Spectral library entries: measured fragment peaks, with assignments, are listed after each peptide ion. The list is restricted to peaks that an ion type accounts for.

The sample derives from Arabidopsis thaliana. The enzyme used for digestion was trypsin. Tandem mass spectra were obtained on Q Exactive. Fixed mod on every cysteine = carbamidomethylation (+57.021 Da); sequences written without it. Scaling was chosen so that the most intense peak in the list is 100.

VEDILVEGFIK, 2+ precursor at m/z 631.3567
    102.056;20 immonium E
    120.081;45 immonium F
    129.102;32 y1-H2O
    130.087;13 y1-NH3
    147.113;24 y1
    185.165;11 internal LV-CO
    187.072;3 internal EG
    201.124;100 a2
    213.160;10 internal LV
    227.066;3 internal ED-H2O
    229.119;60 b2
    245.077;16 internal ED
    260.197;18 y2
    286.141;8 internal VEG
    334.139;13 internal EGF
    342.202;19 internal DIL
    344.145;61 b3
    358.161;7 internal EDI
    407.266;3 y3
    429.238;5 a4
    447.227;3 internal EGFI
    457.227;1 b4
    464.288;27 y4
    593.330;18 y5
    692.398;24 y6
    805.483;24 y7
    1033.594;12 y9
Est. probability: 0.99

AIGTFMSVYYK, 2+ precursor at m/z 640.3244
    104.054;2 immonium M
    120.081;38 immonium F
    129.102;26 y1-H2O
    130.086;12 y1-NH3
    136.076;24 immonium Y
    143.118;2 internal IG-CO
    147.113;21 y1
    157.134;100 a2
    159.077;4 internal GT
    159.112;5 internal SV-CO
    171.113;2 internal IG
    185.128;20 b2
    187.108;2 internal SV
    242.150;3 b3
    251.120;3 internal FM-CO
    279.116;3 internal FM
    288.133;9 internal GTF-H2O
    306.145;3 internal GTF
    310.176;15 y2
    350.171;2 internal SVY
    473.240;21 y3
    572.309;3 y4
    659.341;10 y5
    790.382;7 y6
    937.441;4 y7
    1095.512;9 y9
Est. probability: 0.99